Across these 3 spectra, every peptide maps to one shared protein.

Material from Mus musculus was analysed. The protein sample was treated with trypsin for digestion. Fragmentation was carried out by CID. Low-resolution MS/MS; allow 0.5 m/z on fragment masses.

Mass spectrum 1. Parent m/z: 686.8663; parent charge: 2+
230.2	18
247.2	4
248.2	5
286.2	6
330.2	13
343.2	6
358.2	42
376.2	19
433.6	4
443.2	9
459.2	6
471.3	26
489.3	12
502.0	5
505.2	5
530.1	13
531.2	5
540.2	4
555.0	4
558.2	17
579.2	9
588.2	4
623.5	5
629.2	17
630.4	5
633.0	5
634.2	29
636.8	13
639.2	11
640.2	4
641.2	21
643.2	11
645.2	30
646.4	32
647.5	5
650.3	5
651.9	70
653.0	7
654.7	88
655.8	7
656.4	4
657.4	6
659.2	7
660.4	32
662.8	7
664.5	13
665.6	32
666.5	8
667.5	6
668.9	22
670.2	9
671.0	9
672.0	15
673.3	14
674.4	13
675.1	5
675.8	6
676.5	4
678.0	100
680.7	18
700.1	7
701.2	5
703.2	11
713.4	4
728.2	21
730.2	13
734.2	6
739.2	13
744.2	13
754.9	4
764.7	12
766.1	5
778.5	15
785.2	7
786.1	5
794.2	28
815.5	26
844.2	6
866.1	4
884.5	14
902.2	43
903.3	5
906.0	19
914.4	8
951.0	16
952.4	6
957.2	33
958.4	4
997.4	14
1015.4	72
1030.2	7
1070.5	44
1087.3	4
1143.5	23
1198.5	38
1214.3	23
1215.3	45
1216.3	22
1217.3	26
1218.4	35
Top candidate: (tmt)-QIYC(cam)YLQR [confident]
Peak identities:
a(1)	330.2
b(1)	358.2
a(2)	443.2
b(2)	471.3
y(4)	579.2
b(3)	634.2
prec-18^2	678.0
y(5)	739.2
b(4)	794.2
y(6)	902.2
y(6)+i	903.3
b(5)	957.2
y(7)	1015.4
b(6)	1070.5
b(7)	1198.5

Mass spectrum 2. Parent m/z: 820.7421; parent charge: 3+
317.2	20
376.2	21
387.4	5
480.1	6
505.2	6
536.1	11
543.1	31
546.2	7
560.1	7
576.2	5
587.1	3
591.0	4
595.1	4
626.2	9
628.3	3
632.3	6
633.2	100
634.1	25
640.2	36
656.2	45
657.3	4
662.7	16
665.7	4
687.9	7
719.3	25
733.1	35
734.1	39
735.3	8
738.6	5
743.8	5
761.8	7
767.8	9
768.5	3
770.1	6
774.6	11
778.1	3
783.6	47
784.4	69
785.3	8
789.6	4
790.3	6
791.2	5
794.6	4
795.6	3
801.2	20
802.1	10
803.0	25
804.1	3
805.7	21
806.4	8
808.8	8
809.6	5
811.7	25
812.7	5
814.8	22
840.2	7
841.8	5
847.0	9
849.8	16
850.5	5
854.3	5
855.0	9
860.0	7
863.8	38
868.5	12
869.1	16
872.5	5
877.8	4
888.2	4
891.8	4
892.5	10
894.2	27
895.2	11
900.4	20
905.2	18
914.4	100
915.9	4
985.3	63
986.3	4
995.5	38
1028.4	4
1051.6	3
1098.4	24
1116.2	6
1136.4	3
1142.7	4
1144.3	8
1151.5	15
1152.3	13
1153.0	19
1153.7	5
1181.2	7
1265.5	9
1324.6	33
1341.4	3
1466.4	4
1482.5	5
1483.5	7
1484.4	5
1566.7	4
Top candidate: (tmt)-K(tmt)GEVSC(cam)C(cam)WTC(cam)TPC(cam)K(tmt) [confident]
Peak identities:
y(3)^2	317.2
y(1)	376.2
y(2)	536.1
b(2)-18	626.2
y(3)	633.2
y(3)+i	634.1
b(7)^2	640.2
y(8)-17^2 or y(8)-18^2	662.7
b(8)^2	733.1
y(4)	734.1
b(9)^2	784.4
y(10)^2	794.6
prec-18^3	814.8
b(4)-18	854.3
b(10)-18^2	855.0
b(10)^2	863.8
b(4)	872.5
y(5)	894.2
y(5)+i	895.2
y(12)-17^2 or y(12)-18^2	900.4
b(11)-18^2	905.2
b(11)^2	914.4
y(6)	995.5
y(8)	1341.4
b(9)	1566.7

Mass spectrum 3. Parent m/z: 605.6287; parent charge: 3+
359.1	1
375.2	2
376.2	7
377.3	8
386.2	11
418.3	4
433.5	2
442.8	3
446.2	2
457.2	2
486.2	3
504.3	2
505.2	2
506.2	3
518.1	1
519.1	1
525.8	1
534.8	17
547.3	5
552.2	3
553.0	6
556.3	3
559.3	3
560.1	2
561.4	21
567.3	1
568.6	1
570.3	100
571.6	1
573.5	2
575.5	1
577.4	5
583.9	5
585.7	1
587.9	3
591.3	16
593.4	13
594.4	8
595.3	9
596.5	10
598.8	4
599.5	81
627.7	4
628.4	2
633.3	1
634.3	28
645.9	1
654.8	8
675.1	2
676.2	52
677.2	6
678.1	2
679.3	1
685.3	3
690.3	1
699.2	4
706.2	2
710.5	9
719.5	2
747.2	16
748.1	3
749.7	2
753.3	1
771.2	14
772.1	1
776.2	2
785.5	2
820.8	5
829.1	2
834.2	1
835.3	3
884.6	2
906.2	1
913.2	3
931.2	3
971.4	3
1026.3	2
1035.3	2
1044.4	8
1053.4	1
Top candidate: (tmt)-TDDDAPSLHSETAAR [confident]
Peak identities:
y(7)-18^2	377.3
y(7)^2	386.2
y(8)^2	442.8
b(2)	446.2
y(9)^2	486.2
y(10)^2	534.8
y(5)	547.3
y(11)-18^2 or b(3)	561.4
y(11)^2	570.3
b(9)^2	591.3
prec-18^3	599.5
y(12)^2	627.7
y(6)	634.3
b(4)	676.2
b(4)+i	677.2
y(13)^2	685.3
b(11)^2	699.2
b(5)	747.2
b(5)+i	748.1
y(7)	771.2
y(7)+i	772.1
b(14)^2	820.8
b(7)	931.2
y(9)	971.4
b(8)	1044.4

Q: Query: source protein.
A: Metabotropic glutamate receptor 5 (Grm5, Q3UVX5).

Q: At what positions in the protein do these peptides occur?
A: KGEVSCCWTCTPCK (524-537), QIYCYLQR (640-647), TDDDAPSLHSETAAR (1031-1045).

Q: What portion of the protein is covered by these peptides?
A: Sequence coverage: 37/1203 residues, 3%.